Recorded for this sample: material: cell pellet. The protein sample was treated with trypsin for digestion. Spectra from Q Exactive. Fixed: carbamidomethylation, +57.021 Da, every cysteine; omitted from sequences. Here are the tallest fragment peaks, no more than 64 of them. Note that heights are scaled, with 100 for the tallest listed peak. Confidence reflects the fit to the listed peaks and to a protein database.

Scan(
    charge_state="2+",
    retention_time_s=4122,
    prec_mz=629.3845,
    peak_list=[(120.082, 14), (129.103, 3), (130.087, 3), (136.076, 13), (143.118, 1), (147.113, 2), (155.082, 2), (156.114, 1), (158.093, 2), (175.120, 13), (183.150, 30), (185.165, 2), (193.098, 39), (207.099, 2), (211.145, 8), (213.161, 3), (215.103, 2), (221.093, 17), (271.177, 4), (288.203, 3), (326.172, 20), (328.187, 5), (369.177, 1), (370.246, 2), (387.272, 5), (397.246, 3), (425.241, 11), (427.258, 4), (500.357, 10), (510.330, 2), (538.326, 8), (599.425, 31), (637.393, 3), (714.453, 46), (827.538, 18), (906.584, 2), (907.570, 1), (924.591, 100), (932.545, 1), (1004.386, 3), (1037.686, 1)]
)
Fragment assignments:
ion	m/z
y1 +R	175.12
y2 +I	288.20
y3 +V	387.27
y4 +L	500.36
y5 +V	599.43
y6 +D	714.45
y7 +I	827.54
y8 +P	924.59
b2 +GY	221.09
y1-NH3	158.09
y2-NH3	271.18
y3-NH3	370.25
y8-H2O	906.58
y8-NH3	907.57
y9-H2O(2+)	510.33
a2	193.10
IP-CO internal	183.15
VL-CO internal	185.17
IP internal	211.15
VL internal	213.16
DV internal	215.10
PID internal	326.17
IDV internal	328.19
PIDV internal	425.24
DVLV internal	427.26
PIDVL internal	538.33
PIDVLV internal	637.39
Y immonium	136.08
Match: GYIPIDVLVIR
Confidence: confident, 99%
Competing matches: none
Modified residues: none
Chemical formula: C60H100N14O15
Mass error: +4.1 ppm
Bond coverage: 9 of 10
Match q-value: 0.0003
Protein match: OmpA-like domain-containing protein (HMPREF9195_00885, A0AA87NSX2)
Precursor neutral mass: 1256.754 Da
Order not shown by the fragments: G1-Y2